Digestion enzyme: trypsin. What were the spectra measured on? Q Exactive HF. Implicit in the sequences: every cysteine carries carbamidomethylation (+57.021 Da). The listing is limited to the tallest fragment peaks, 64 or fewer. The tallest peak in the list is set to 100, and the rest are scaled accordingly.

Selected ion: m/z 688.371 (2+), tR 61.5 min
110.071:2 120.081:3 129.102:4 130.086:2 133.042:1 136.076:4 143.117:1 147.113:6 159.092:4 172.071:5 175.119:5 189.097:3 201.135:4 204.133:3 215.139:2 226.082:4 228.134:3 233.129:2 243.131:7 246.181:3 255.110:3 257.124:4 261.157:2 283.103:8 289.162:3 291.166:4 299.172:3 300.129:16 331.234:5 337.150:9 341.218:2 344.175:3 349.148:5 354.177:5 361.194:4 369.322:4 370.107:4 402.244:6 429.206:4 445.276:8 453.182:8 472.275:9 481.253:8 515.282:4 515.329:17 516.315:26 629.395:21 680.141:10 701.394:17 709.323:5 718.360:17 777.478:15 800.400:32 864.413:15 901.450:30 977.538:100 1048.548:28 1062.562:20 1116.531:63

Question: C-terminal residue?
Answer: K = lysine.

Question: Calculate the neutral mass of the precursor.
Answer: 1374.727 Da. Working: subtract the proton mass 1.00728 from the m/z, then multiply by 2.

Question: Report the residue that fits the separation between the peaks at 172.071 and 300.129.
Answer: The distance between the peaks is 128.058, which fits the residue mass of glutamine (Q), 128.059.

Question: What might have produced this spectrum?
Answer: GNQVSNFLANAIK (confidence 99%)

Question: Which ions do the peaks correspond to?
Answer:
120.081: imm. F
129.102: y1-H2O
130.086: y1-NH3
147.113: y1
172.071: b2
228.134: int QV
257.124: int ANA
261.157: int FL
283.103: b3-NH3
299.172: int LAN
300.129: b3
331.234: y3
349.148: int SNF
429.206: int NQVS
445.276: y4
516.315: y5
629.395: y6
977.538: y9
1116.531: b11

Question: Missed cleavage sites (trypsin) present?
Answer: Missed sites: 0.